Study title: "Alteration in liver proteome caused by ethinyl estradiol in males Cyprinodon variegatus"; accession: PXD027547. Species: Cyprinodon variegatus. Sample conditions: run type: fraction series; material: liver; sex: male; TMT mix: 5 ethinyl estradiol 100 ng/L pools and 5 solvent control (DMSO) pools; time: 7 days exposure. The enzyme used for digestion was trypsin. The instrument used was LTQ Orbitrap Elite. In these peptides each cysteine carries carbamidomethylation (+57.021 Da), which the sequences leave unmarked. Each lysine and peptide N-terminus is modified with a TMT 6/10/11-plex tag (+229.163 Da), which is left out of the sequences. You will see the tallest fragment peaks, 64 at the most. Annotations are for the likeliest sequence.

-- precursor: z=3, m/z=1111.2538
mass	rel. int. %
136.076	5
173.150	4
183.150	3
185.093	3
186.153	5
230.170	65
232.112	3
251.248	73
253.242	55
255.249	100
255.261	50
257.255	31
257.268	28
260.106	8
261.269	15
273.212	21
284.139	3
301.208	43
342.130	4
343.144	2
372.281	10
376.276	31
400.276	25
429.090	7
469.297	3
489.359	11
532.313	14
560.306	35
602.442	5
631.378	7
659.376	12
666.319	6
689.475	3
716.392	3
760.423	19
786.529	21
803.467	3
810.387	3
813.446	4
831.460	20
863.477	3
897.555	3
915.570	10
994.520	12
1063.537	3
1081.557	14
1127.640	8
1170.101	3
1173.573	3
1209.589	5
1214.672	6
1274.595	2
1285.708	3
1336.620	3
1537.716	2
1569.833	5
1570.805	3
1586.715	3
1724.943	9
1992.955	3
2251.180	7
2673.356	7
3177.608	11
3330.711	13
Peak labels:
230.170	tag ion
301.208	b1
560.306	b3
376.276	y1
400.276	b2
786.529	y5
273.212	a1
831.460	b6
760.423	b5
1081.557	b8
532.313	a3
659.376	b4
994.520	b7
489.359	y2
915.570	y6
372.281	a2
1724.943	y13
1127.640	y8
2673.356	y23
631.378	a4
2251.180	y19
1214.672	y9
602.442	y3
136.076	imm(Y)
342.130	internal PDE
813.446	b6-18
803.467	a6
897.555	y6-18
689.475	y4
1285.708	y10
1063.537	b8-18
Ranked matches:
  AVCVTAYSPLGSGDRPWASPDEPSLLK (prob. 99%)
Chemical formula: C143[13C]8H237N35[15N]2O45S
Calculated monoisotopic mass: 3330.7324 Da
Cleavages seen: 18 of 26